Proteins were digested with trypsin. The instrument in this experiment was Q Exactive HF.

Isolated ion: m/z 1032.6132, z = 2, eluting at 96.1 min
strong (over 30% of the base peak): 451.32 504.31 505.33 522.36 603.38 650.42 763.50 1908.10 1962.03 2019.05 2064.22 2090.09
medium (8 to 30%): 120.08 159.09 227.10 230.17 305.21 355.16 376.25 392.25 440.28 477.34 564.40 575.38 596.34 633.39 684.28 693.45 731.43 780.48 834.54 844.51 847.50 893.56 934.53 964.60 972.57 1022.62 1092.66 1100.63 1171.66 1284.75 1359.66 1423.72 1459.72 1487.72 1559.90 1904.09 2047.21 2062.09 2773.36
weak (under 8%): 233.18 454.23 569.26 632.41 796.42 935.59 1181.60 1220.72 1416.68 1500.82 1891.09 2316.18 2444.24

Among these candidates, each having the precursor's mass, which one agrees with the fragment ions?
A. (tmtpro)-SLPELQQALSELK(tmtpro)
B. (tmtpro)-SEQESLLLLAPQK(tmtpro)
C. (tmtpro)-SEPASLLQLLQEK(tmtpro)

The peptide is (tmtpro)-SLPELQQALSELK(tmtpro) (A).

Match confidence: firm, 99%
What each peak is: 305.21 (tag ion), 392.25 (b1), 451.32 (y1), 477.34 (a2), 505.33 (b2), 564.40 (y2), 693.45 (y3), 731.43 (b4), 780.48 (y4), 844.51 (b5), 893.56 (y5), 964.60 (y6), 972.57 (b6), 1092.66 (y7), 1100.63 (b7), 1171.66 (b8), 1220.72 (y8), 1284.75 (b9), 1500.82 (b11), 1559.90 (y11), 2064.22 (precursor)